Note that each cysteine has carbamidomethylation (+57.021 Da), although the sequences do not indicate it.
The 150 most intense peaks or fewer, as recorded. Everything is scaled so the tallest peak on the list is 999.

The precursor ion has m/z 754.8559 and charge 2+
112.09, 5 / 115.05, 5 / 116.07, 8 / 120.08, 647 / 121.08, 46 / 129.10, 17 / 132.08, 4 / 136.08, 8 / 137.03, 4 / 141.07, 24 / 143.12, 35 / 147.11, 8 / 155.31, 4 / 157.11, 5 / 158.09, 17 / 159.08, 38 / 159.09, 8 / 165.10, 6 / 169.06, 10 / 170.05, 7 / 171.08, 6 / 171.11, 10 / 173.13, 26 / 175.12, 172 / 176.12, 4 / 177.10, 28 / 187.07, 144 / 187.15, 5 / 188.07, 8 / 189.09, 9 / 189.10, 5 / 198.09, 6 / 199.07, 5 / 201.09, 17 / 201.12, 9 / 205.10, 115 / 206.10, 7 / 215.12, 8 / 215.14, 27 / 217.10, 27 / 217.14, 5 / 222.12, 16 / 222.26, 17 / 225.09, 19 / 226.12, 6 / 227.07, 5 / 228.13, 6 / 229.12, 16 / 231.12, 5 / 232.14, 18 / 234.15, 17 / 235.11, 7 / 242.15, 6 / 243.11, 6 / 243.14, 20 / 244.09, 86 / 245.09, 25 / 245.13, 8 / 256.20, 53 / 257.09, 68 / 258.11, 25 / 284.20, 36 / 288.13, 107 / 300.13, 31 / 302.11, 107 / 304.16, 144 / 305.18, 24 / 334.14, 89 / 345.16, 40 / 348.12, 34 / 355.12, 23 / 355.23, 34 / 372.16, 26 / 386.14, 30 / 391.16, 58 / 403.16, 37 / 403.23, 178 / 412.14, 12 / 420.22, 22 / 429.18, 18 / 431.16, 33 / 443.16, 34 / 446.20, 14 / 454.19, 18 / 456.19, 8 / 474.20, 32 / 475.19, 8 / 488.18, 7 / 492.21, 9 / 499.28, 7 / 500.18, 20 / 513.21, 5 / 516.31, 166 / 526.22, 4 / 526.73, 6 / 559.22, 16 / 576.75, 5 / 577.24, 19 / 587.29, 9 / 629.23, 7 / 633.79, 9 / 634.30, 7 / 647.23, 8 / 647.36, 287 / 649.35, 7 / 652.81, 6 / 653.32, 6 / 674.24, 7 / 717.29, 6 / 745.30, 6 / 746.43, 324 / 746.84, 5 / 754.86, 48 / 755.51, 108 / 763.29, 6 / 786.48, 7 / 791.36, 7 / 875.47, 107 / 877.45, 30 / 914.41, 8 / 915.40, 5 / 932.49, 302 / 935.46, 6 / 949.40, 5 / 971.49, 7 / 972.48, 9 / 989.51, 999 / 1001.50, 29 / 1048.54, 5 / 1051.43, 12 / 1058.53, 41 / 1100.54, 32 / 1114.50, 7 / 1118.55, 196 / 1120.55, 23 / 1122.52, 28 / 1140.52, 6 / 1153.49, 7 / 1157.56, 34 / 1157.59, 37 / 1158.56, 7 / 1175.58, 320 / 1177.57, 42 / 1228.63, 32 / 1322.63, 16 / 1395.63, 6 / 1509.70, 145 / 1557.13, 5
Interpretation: (fo)-ASFGEGGEVMLVER
Certainty: 0.60
Could also be: AS(fo)FGEGGEVMLVER 0.25
Localization is not certain.
Protein match: Uncharacterized protein (SMACR_01282, A0A8S8ZXI4); Protein's organism: Sordaria macrospora; Neutral mass: 1507.697 Da
Assigned peaks for the first candidate: y1+ at 175.12; y2+ at 304.16; y3+ at 403.23; y4+ at 516.31; y5+ at 647.36; y6+ at 746.43; y7+ at 875.47; y8+ at 932.49; y9+ at 989.51; y10+ at 1118.55; y11+ at 1175.58; b2+ at 187.07; b3+ at 334.14; b4+ at 391.16; b8+ at 763.29; y1-H2O+ at 157.11; y1-NH3+ at 158.09; y9-H2O+ at 971.49; y9-NH3+ at 972.48; y10-H2O+ at 1100.54; y11-H2O+ at 1157.56; b2-H2O+ at 169.06; b6-H2O+ at 559.22; a2+ at 159.08; int. GG at 115.05; int. FG-CO at 177.10; int. EV-CO at 201.12; int. FG at 205.10; int. SF-H2O at 217.10; int. ML-CO at 217.14; int. EV at 229.12; int. VM at 231.12; int. SF at 235.11; int. GEG at 244.09; int. ML at 245.13; immonium R-NH3 at 112.09; immonium F at 120.08; immonium F 13C at 121.08; y1+ 13C at 176.12; b2+ 13C at 188.07; int. FG 13C at 206.10; y11-H2O+ 13C at 1158.56

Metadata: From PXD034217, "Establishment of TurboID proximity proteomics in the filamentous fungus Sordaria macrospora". Biological source: Sordaria macrospora. The study establishes TurboID-based proximity labeling (BioID) in the filamentous fungus Sordaria macrospora, using the STRIPAK complex interactor SCI1 as bait. Four biological replicates of a deletion strain complemented with SCI1-TurboID and four of a control strain expressing free TurboID were biotin-boosted, and biotinylated proteins were affinity-enriched and quantified label-free. Conditions of this sample: material: mycelium; medium: Sordaria Westergaard's medium with 50 nM biotin and 40 mg/L arginine; time: 4 days growth; treatment: biotin boost 10 µM, 30 min; extract: biotin affinity purification (Strep-Tactin). The sample was digested using trypsin. The instrument in this experiment was Q Exactive HF. Peaks come from MaxQuant's processed lists, in which most multiply charged fragments are given as 1+.